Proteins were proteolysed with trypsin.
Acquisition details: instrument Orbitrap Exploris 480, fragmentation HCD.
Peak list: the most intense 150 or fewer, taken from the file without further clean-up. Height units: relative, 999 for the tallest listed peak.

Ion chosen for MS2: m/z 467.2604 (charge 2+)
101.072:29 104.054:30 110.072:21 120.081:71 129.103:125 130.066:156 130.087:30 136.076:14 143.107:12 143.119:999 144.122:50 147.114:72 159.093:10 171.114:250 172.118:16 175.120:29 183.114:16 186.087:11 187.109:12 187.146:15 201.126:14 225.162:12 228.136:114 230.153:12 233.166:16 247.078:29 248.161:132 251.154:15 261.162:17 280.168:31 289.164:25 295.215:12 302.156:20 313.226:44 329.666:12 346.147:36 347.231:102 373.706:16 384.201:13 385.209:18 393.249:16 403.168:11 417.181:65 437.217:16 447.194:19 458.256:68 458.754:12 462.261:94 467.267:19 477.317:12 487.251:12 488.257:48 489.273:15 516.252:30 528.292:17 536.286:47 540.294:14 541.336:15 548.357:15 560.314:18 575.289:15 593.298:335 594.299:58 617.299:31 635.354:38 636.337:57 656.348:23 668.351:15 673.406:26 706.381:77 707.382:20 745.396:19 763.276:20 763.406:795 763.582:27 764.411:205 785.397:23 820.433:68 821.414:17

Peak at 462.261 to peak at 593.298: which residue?
The two peaks differ by 131.037; this matches methionine (M), residue mass 131.040.

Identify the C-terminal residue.
That is lysine (K).

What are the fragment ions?
y1 +K (147.11), y2 +T (248.16), y3 +V (347.23), y4 +D (462.26), y5 +M (593.30), y6 +I (706.38), y7 +G (763.41), b2 +GL (171.11), b3 +G (228.14), y1-H2O (129.10), y1-NH3 (130.09), y2-H2O (230.15), y5-H2O (575.29), y7-H2O (745.40), b7-H2O (668.35), a2 (143.12), parent-H2O++ (458.26), VT-H2O internal (183.11), VT internal (201.13), MD internal (247.08), GIM internal (302.16), MDV internal (346.15), GIMD internal (417.18), MDVT internal (447.19), M immonium (104.05), a2 iso1 (144.12), b2 iso1 (172.12), parent-H2O++ iso1 (458.75), y5 iso1 (594.30), y6 iso1 (707.38), y7 iso1 (764.41)

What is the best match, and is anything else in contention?
GLGIMDVTK
Certainty: 0.99

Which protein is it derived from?
HPr kinase/phosphorylase (hprK, A0A8S0Y2Z1), residues 203 to 211.

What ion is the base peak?
That's a2 at m/z 143.119, in other words the first 2 residues (GL), charge 1+, minus CO.

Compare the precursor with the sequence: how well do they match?
The theoretical value, m/z 467.2573, yields a relative error of +6.6 ppm.

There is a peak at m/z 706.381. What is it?
Ion y6 is the peak at m/z 706.381: the last 6 residues (IMDVTK), charge 1+.